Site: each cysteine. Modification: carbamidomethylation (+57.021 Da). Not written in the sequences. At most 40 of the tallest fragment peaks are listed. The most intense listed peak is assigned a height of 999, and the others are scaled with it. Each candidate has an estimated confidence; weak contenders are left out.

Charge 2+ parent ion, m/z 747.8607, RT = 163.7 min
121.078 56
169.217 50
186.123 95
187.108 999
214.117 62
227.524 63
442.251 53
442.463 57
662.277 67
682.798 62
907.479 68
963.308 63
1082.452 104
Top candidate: YPTANDFGSEIIPA
How sure: 0.60
Peak labels:
121.078 56 ?
169.217 50 ?
186.123 95 ?
187.108 999 y(2)
214.117 62 ?
227.524 63 ?
442.251 53 ?
442.463 57 ?
662.277 67 b(6)
682.798 62 ?
907.479 68 ?
963.308 63 ?
1082.452 104 b(10)

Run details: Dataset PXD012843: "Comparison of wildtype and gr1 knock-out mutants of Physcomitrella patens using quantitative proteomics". Taxon: Physcomitrium patens. Experimental condition: material: protonema; treatment: low light; mixed genotypes: wild type background (plastid roGFP2 sensor line) and gr1 knockout. Digestion protease: trypsin. Measured on Q Exactive (HCD).